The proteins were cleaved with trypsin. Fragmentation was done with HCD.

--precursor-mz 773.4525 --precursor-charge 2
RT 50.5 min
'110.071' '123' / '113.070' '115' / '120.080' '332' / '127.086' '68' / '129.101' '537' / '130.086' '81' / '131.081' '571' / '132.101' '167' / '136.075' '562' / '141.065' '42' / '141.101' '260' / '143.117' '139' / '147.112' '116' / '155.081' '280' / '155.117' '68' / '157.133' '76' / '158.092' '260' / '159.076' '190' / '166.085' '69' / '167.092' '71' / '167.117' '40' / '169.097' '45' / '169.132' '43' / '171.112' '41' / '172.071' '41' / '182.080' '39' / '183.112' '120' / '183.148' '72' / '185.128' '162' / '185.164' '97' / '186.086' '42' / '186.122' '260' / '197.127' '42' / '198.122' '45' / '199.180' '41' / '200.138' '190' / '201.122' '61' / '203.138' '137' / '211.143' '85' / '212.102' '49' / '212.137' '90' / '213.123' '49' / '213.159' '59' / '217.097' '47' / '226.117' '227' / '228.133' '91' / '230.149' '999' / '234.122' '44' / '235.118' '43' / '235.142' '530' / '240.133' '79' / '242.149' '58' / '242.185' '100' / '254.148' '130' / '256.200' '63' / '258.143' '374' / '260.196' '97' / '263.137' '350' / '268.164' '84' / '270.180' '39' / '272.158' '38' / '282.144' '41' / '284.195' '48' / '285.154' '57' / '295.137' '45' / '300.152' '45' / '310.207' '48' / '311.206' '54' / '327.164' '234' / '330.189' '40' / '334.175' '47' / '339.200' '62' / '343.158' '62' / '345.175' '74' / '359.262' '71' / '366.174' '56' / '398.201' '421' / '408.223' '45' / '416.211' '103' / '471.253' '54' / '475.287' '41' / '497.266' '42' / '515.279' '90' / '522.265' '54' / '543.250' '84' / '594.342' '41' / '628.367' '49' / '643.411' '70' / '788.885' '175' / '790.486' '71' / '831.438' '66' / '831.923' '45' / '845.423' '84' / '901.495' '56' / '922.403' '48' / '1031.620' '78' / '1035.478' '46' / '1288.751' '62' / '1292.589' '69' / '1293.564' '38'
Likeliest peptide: (cam)-TVSAVLQFGNIVLK
Match confidence: 90%
Molecular formula: C71H120N18O20
Intensity explained: 40%
Cleavages seen: 10 of 13
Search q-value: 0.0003
Peak annotations: 147.112 y1, 260.196 y2, 359.262 y3, 643.411 y6, 1031.620 y9, 1288.751 y12, 159.076 b1, 258.143 b2, 345.175 b3, 416.211 b4, 515.279 b5, 628.367 b6, 129.101 y1-H2O, 130.086 y1-NH3, 242.185 y2-H2O, 240.133 b2-H2O, 327.164 b3-H2O, 398.201 b4-H2O, 497.266 b5-H2O, 131.081 a1, 230.149 a2, 284.195 int(AVL), 285.154 int(GNI), 120.080 immonium F